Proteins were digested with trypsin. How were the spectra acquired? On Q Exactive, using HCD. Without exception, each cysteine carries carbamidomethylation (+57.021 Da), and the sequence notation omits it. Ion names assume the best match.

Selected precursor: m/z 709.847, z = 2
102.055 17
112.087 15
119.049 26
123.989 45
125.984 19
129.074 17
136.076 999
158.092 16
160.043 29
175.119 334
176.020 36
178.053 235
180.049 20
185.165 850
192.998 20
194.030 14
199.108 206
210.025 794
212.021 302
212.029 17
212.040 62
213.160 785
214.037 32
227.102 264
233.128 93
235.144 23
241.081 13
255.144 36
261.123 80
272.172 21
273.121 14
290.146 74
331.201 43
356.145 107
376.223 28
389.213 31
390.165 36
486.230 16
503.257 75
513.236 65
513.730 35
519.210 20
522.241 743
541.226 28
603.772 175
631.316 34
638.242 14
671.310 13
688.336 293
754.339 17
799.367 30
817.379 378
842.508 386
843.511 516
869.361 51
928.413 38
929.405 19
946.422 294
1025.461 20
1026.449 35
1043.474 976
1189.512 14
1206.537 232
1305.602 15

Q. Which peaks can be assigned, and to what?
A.
175.119: y1 +R
290.146: y2 +D
389.213: y3 +V
503.257: y4 +N
631.316: y5 +Q
688.336: y6 +G
817.379: y7 +E
946.422: y8 +E
1043.474: y9 +P
522.241: y9^2
1206.537: y10 +Y
603.772: y10^2
1305.602: y11 +V
213.160: b2 +LV
376.223: b3 +Y
158.092: y1-NH3
273.121: y2-NH3
486.230: y4-NH3
671.310: y6-NH3
799.367: y7-H2O
928.413: y8-H2O
1025.461: y9-H2O
1026.449: y9-NH3
513.236: y9-H2O^2
513.730: y9-NH3^2
1189.512: y10-NH3
185.165: a2
199.108: internal PE-CO
227.102: internal PE
233.128: internal YP-CO
261.123: internal YP
356.145: internal PEE
390.165: internal YPE
519.210: internal YPEE
541.226: internal PEEGQ
102.055: imm E
112.087: imm R-NH3
136.076: imm Y

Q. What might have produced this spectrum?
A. LVYPEEGQNVDR - 99%

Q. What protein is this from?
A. VWFD domain-containing protein (A0A1I8H5S9), residues 694 to 705 (shared; other genes: 2).

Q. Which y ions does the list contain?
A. y1, y2, y3, y4, y5, y6, y7, y8, y9, y10 and y11.

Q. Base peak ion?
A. That peak, m/z 136.076, is imm Y: the immonium ion of tyrosine.

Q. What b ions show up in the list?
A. b2 and b3.